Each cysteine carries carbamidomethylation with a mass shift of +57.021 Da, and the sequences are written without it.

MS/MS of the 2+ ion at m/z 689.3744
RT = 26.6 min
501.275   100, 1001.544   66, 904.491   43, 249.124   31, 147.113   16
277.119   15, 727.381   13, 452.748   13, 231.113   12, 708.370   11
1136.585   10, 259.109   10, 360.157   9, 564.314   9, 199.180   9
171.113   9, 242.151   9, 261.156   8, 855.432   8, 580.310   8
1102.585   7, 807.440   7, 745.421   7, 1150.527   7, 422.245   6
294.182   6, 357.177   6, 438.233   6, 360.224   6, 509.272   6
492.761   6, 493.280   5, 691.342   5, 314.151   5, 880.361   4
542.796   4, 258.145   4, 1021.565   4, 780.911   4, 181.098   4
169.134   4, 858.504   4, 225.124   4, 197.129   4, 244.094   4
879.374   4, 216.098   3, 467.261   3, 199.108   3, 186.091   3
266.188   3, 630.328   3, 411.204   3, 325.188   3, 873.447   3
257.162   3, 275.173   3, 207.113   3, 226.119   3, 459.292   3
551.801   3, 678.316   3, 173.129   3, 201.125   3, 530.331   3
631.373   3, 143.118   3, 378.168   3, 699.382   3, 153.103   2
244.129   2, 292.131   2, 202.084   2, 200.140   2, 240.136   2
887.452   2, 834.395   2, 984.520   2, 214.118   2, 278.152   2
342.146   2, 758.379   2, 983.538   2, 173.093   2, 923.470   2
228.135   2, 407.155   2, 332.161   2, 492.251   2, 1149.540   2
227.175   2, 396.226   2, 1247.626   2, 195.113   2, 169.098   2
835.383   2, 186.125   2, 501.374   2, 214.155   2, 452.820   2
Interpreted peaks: y1 147.11; y2 261.16; y3 360.22; y4 459.29; y5 530.33; y6 631.37; y7 745.42; y8 858.50; y9 1021.57; y10 1136.59; b2 242.15; b3 357.18; y2-NH3 244.13; y11-NH3 1247.63; b2-NH3 225.12; a2 214.16
Leading candidate: LQDYLNTAVVNK
Chance of being right: 90%
Next best: nothing close
Modifications: none | Precursor error: +3.1 ppm | Matched intensity: 13% | Cleavages seen: 10 of 11
Probably co-isolated: EFTPPVQAAYQK [z=2] - y2 275.17; b2 277.12; b3 378.17; y3 438.23; y4 509.27; y5 580.31; y6 708.37; y7 807.44; y8 904.49; y9 1001.54; y10 1102.59

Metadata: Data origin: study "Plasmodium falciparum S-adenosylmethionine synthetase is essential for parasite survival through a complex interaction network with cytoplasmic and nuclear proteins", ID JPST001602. The sample: organism: Plasmodium falciparum; strain: NF54; extract: streptavidin pull-down of biotinylated proteins; method: nanoLC-MS/MS Orbitrap Exploris 480 DDA positive mode. Enzyme used for proteolysis: trypsin. Precursors were fragmented using HCD.